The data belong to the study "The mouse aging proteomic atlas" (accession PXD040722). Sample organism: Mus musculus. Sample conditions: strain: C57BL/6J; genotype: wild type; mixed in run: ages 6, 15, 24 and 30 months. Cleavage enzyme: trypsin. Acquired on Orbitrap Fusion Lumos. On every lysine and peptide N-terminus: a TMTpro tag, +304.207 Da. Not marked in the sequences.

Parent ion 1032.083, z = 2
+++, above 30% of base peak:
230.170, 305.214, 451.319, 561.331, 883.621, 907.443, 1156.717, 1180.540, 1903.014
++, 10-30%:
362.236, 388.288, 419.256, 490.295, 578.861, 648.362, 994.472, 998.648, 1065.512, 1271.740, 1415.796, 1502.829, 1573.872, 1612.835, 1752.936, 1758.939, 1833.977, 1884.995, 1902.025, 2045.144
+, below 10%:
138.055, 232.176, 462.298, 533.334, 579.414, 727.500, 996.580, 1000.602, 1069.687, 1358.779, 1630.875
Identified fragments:
305.214 cleaved tag
362.236 b1
419.256 b2
451.319 y1
462.298 a3
490.295 b3
533.334 a4
561.331 b4
648.362 b5
883.621 y2
907.443 b8
994.472 b9
998.648 y3
1065.512 b10
1069.687 y4
1156.717 y5
1180.540 b11
1271.740 y6
1358.779 y7
1415.796 y8
1502.829 y9
1573.872 y10
1612.835 b12
Candidate: GGAASGSDSADKK
P(correct): 99%
Mods: only the fixed ones
Molecular formula: C68[13C]21H150N18[15N]6O30
Calculated mass: 2062.1476 Da
Cleavages seen: 12 of 12
Source protein: Peptidyl-prolyl cis-trans isomerase NIMA-interacting 4 (Pin4, Q9CWW6)
Organism: Mus musculus
Measured neutral mass: 2062.151 Da